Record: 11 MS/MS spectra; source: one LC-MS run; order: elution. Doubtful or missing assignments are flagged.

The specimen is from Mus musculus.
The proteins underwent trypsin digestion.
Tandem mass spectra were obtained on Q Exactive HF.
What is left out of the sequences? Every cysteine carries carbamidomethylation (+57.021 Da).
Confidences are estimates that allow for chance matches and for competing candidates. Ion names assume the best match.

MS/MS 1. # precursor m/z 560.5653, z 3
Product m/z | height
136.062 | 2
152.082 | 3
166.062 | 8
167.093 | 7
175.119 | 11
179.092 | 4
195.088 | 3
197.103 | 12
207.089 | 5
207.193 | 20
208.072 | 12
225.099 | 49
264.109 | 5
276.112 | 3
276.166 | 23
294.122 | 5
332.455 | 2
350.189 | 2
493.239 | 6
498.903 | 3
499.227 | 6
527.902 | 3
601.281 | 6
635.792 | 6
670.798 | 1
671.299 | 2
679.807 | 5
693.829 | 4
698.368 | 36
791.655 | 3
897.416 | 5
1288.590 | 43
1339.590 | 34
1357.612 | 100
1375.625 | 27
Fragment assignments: y1 +R = 175.12; y2 +T = 276.17; y5 +HRE = 698.37; y8²⁺ +ASE = 493.24; y10²⁺ +SE = 601.28; b2 +SH = 225.10; y7-NH3 = 897.42; y11-H3PO4²⁺ = 635.79; y12-H3PO4 = 1357.61; b2-H2O = 207.09; b3-H2O = 294.12; a2 = 197.10; parent-H3PO4³⁺ = 527.90
Candidates:
1) SHSS(ph)SEASEHRETR 0.85
2) SHS(ph)SSEASEHRETR 0.10
Modifications: phosphorylation on S4 | Molecular formula: C61H99N24O30P | Mass error: +2.6 ppm | From protein: AHNAK nucleoprotein 2 (Ahnak2, A0A7N9VR94) | Residues: 270-283

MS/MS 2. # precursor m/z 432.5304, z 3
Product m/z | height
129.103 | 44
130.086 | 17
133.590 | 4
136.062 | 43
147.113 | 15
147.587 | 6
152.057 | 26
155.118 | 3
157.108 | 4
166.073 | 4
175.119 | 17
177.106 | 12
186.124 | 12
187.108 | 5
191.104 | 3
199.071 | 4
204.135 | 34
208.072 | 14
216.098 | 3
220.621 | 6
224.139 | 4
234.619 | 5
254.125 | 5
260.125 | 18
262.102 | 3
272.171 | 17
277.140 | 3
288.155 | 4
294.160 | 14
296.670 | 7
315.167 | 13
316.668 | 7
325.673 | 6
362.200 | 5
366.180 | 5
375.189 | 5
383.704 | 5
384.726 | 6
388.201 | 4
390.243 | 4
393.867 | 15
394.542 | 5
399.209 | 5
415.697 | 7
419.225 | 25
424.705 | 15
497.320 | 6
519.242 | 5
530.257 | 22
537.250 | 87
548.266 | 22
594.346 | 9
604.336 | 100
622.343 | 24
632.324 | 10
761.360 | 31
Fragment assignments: y1 +K = 147.11; y2 +G = 204.14; y4 +SQ = 419.23; y5 +E = 548.27; b2²⁺ +HR = 147.59; b3²⁺ +S = 191.10; b4²⁺ +S = 234.62; y1-H2O = 129.10; y1-NH3 = 130.09; y2-H2O = 186.12; y2-NH3 = 187.11; y3-NH3 = 315.17; y5-H2O = 530.26; b2-NH3 = 277.14; b5-H3PO4 = 537.25; b6-H3PO4²⁺ = 325.67
Candidates:
1) HRSSS(ph)LESQGK 0.80
2) HRSS(ph)SLESQGK 0.10
From protein: FERM domain-containing protein 4A (Frmd4a, Q8BIE6) | Residues: 692-702

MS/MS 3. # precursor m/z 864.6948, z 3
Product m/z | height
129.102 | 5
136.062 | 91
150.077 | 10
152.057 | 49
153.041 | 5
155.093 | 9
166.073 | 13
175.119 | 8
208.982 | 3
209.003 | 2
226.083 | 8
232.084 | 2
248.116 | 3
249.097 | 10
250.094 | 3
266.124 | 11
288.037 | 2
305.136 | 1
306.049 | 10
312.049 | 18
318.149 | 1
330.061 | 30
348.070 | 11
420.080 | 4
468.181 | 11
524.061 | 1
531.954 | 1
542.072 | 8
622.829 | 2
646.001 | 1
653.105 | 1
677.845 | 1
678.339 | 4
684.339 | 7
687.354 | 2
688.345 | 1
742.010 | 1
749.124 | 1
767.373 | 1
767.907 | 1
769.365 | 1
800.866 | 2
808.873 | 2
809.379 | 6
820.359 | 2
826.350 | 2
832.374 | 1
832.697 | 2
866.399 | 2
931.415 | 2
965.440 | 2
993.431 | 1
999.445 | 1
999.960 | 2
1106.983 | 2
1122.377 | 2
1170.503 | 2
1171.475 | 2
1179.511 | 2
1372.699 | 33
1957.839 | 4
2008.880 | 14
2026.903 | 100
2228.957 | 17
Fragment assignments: y1 +R = 175.12; y6 = 684.34; y12 = 1372.70; y14²⁺ +ED = 808.87; y15²⁺ +D = 866.40; b2 +HQ = 266.12; b4 +SD = 468.18; y12-H2O²⁺ = 677.85; y12-NH3²⁺ = 678.34; y17-H3PO4²⁺ = 965.44; y18-H3PO4 = 2026.90; y20-H3PO4 = 2228.96; b2-H2O = 248.12; b2-NH3 = 249.10; b4-NH3²⁺ = 226.08; b10-H3PO4 = 1122.38
Candidates:
1) HQSDPS(ph)EDEDERSTSKPHSTSR 0.90
Modifications: phosphorylation on S6 | Molecular formula: C98H155N34O47P | Mass error: +4.0 ppm | From protein: Serine/threonine-protein kinase Sgk3 (Sgk3, Q9ERE3) | Residues: 124-145

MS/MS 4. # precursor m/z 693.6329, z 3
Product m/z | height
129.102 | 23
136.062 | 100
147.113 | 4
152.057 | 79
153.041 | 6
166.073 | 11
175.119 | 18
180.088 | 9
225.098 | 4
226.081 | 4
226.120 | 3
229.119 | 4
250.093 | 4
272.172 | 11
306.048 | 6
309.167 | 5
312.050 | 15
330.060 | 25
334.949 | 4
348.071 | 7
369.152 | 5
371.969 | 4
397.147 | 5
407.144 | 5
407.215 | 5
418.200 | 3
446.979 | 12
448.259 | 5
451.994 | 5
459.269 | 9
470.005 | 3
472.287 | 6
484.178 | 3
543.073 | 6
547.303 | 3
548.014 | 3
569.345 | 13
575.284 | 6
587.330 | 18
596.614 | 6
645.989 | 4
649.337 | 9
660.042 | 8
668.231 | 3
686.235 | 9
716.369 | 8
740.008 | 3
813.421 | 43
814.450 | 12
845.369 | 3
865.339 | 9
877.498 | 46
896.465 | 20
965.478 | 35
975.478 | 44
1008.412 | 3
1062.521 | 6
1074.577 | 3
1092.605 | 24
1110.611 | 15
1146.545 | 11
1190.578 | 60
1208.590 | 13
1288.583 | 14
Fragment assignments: y1 +R = 175.12; y4 +GVQ = 459.27; y5 +Q = 587.33; y6 +E = 716.37; y7 +P = 813.42; y7²⁺ = 407.22; b4 = 397.15; b5 +S = 484.18; b7 +SD = 686.24; y8-H3PO4 = 896.47; b7-H2O = 668.23; a4 = 369.15
Candidates:
1) GSDHSSDKSPST(ph)PEQGVQR 0.55
2) GSDHSSDKS(ph)PSTPEQGVQR 0.35
3) GSDHSSDKSPS(ph)TPEQGVQR 0.05
From protein: Protein Aster-B (Gramd1b, Q80TI0) | Residues: 45-63

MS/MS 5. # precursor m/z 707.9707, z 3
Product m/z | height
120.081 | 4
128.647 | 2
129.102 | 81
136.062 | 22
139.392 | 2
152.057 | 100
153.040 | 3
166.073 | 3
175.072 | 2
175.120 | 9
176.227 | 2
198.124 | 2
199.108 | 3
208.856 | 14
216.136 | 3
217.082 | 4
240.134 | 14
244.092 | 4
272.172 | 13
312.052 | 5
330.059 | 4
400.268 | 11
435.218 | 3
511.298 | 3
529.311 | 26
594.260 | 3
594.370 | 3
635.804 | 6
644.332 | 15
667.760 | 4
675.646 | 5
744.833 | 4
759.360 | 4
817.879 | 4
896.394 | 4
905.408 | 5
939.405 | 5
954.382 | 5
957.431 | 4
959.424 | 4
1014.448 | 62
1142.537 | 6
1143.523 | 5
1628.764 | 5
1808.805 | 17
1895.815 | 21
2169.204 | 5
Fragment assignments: y1 +R = 175.12; y2 +P = 272.17; y3 +K = 400.27; y4 +E = 529.31; y5 +D = 644.33; y6 +D = 759.36; b2 +KS = 216.14; y4-H2O = 511.30; y8-H3PO4 = 957.43; y9-H3PO4 = 1014.45; y10-H3PO4 = 1142.54; y14-H3PO4²⁺ = 817.88; y16-H3PO4 = 1808.81; y17-H3PO4 = 1895.82; b2-H2O = 198.12; b2-NH3 = 199.11; immonium F = 120.08
Candidates:
1) KSSSFSEEKGES(ph)DDEKPR 0.98
Modifications: phosphorylation on S12 | Molecular formula: C83H133N24O39P | Mass error: +0.2 ppm | From protein: Apoptotic chromatin condensation inducer in the nucleus (Acin1, Q9JIX8) | Residues: 205-222

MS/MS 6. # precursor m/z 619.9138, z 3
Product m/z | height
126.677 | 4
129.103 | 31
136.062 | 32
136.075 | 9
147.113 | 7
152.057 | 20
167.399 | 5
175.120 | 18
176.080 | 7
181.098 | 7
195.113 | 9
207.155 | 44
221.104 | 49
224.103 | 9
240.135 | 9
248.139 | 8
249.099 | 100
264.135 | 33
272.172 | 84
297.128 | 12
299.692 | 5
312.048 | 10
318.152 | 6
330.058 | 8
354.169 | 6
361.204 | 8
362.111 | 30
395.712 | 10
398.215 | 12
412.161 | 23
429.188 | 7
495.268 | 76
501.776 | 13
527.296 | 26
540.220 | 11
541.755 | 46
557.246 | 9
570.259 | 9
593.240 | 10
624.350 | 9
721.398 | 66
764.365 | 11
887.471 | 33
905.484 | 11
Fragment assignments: y1 +R = 175.12; y2 +P = 272.17; y5 +PGS(ph) = 593.24; y5²⁺ = 297.13; b2 +(pyro)-QH = 249.10; b3 +Y = 412.16; b4 +Q = 540.22; y4-H3PO4 = 398.22; y5-H3PO4 = 495.27; y5-H3PO4²⁺ = 248.14; a2 = 221.10; internal HYQ = 429.19; immonium Y = 136.08
Candidates:
1) (pyro)-QHYQKETES(ph)APGS(ph)PR 0.85
2) (pyro)-QHYQKET(ph)ESAPGS(ph)PR 0.15
Modifications: cyclisation to pyroglutamate on the N-terminus, phosphorylation on S9 and phosphorylation on S13 | Molecular formula: C72H110N22O32P2 | Mass error: +3.4 ppm | From protein: La-related protein 1 (Larp1, Q6ZQ58) | Residues: 486-500

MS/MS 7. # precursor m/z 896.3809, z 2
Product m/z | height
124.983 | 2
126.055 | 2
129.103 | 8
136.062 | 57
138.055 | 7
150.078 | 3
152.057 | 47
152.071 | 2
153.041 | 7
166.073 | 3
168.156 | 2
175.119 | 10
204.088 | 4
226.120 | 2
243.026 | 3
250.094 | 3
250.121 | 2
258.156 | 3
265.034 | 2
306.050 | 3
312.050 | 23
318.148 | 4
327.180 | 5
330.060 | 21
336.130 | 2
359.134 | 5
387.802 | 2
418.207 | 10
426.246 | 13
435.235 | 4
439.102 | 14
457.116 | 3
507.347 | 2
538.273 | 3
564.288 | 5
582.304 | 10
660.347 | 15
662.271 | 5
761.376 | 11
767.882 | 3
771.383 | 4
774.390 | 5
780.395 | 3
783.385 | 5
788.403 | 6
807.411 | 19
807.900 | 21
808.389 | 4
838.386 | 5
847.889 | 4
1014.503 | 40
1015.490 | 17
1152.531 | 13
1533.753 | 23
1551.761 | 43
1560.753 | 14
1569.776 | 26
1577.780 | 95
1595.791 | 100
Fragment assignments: y1 +R = 175.12; y3 +PY = 435.24; y5 +PQ = 660.35; y6 +Q = 788.40; y8 +PE = 1014.50; b2 +RT = 258.16; y3-NH3 = 418.21; y6-NH3 = 771.38; b3-H3PO4 = 327.18; b4-H3PO4 = 426.25
Candidates:
1) RTS(ph)VSS(ph)PEQPQPYR 0.75
2) RTS(ph)VS(ph)SPEQPQPYR 0.05

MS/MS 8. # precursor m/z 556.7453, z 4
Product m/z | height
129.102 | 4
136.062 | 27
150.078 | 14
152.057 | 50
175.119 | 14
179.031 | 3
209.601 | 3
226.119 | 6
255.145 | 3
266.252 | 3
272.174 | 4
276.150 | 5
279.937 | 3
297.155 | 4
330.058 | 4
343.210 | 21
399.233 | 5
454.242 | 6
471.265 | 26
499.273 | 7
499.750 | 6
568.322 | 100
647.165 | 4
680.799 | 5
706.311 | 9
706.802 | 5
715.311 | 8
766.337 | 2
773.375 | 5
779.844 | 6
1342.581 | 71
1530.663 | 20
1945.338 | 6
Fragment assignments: y1 +R = 175.12; y2 +P = 272.17; y3 +A = 343.21; y4 +Q = 471.27; y5 +P = 568.32; b3 +RLE = 399.23; b11²⁺ = 680.80; y2-NH3 = 255.15; y4-NH3 = 454.24; y5-NH3²⁺ = 276.15; b11-H2O = 1342.58; b12-H3PO4²⁺ = 715.31; b13-H3PO4²⁺ = 779.84; internal PQ = 226.12; internal PQA = 297.16
Candidates:
1) RLEDSEREETDS(ph)EPQAPR 0.55
2) RLEDS(ph)EREETDSEPQAPR 0.15
3) RLEDSEREET(ph)DSEPQAPR 0.15
From protein: Battenin (Cln3, Q61124) | Residues: 10-27

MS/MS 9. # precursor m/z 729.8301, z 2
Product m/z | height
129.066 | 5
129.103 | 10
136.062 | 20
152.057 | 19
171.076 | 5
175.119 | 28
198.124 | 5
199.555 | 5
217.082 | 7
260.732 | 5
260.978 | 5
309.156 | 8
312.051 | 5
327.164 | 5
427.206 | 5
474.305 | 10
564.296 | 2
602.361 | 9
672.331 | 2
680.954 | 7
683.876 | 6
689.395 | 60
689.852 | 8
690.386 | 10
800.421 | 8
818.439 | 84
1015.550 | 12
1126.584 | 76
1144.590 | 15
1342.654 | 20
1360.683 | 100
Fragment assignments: y1 +R = 175.12; y4 +SLV = 474.31; y5 +Q = 602.36; y6 +S = 689.40; y7 +E = 818.44; b2 +TD = 217.08; y7-H2O = 800.42; y9-H3PO4 = 1015.55; y10-H3PO4 = 1144.59
Candidates:
1) TDES(ph)KESQSLVR 0.95
Modifications: phosphorylation on S4 | Molecular formula: C55H96N17O27P | Mass error: +3.9 ppm | From protein: alpha-1,2-Mannosidase (Man1c1, Q6NXK9) | Residues: 156-167

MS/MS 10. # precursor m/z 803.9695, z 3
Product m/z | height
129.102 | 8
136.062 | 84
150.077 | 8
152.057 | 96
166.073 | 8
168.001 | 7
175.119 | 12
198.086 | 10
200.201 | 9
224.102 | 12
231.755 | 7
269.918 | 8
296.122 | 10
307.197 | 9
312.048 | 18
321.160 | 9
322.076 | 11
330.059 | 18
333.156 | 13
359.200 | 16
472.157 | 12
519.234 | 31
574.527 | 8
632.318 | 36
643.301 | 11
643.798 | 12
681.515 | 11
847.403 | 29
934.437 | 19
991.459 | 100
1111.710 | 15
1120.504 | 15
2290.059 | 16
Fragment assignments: y1 +R = 175.12; y3 +SP = 359.20; y4 +C = 519.23; y5 +L = 632.32; y7 +SQ = 847.40; y8 +S = 934.44; y9 +G = 991.46; y10 +E = 1120.50; y12-H3PO4²⁺ = 643.80; b3-H3PO4 = 198.09; internal PGS(ph) = 322.08
Candidates:
1) AS(ph)GSGSCNAPGS(ph)PEGSSQLCSPR 0.30
2) ASGSGS(ph)CNAPGS(ph)PEGSSQLCSPR 0.30
3) ASGS(ph)GSCNAPGS(ph)PEGSSQLCSPR 0.25
From protein: Bridging integrator 2 (Bin2, D3Z6Q9) | Residues: 419-441

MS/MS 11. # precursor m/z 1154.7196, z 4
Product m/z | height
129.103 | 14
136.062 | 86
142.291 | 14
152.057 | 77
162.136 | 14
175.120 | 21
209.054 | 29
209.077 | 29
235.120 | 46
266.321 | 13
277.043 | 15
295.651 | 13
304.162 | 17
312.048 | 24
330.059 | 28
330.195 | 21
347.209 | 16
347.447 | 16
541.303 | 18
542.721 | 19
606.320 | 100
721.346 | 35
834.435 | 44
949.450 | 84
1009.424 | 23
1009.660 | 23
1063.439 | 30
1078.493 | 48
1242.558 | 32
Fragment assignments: y1 +R = 175.12; y2 +E = 304.16; y5 +SSK = 606.32; y6 +D = 721.35; y7 +I = 834.44; y8 +D = 949.45; y9 +E = 1078.49; b2 +HP = 235.12; b9 = 1063.44; b3-H2O = 330.20
Candidates:
1) HPINDENQDGVM(ox)HSDGTGNLEEEQES(ph)EGETYEDIDSSKER 0.20
2) HPINDENQDGVM(ox)HS(ph)DGTGNLEEEQESEGETYEDIDSSKER 0.20
3) HPINDENQDGVM(ox)HSDGT(ph)GNLEEEQESEGETYEDIDSSKER 0.10
4) HPINDENQDGVM(ox)HSDGTGNLEEEQESEGET(ph)YEDIDSSKER 0.05